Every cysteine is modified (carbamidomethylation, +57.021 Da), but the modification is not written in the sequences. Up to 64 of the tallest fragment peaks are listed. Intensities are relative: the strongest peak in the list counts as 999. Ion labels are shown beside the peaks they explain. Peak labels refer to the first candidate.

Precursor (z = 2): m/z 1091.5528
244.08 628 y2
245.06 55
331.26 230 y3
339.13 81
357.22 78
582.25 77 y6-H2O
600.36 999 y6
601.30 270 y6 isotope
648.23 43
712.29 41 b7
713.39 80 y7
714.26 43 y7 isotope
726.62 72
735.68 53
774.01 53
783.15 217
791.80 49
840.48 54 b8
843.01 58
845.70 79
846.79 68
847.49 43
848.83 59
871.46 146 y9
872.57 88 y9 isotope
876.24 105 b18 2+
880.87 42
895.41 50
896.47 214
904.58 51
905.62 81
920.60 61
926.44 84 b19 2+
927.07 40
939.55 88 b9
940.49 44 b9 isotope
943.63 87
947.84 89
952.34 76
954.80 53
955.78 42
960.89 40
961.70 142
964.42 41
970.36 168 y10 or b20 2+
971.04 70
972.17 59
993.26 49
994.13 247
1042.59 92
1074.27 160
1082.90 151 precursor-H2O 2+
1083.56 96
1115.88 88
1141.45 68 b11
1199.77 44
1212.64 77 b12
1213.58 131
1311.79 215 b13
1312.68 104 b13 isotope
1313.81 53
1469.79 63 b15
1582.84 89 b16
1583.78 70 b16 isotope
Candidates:
- KQEGPATQVDSAVGTLPATSPQ (99%)
Mods: none | Elemental formula: C92H152N26O35 | Calculated monoisotopic mass: 2181.0913 Da | Explained intensity: 55% | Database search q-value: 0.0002 | From protein: Isoform 6 of Treacle protein (TCOF1, Q13428-6) | Protein positions: 1054-1075 | Organism: Homo sapiens | Measured neutral mass: 2181.091 Da | Cleavage: one end was not made by the enzyme

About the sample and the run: The sample analysed here came from Homo sapiens. The peptides come from proteins digested with trypsin. How were the spectra acquired? On Orbitrap Fusion, using CID. Fragment m/z values are accurate only to about 0.5.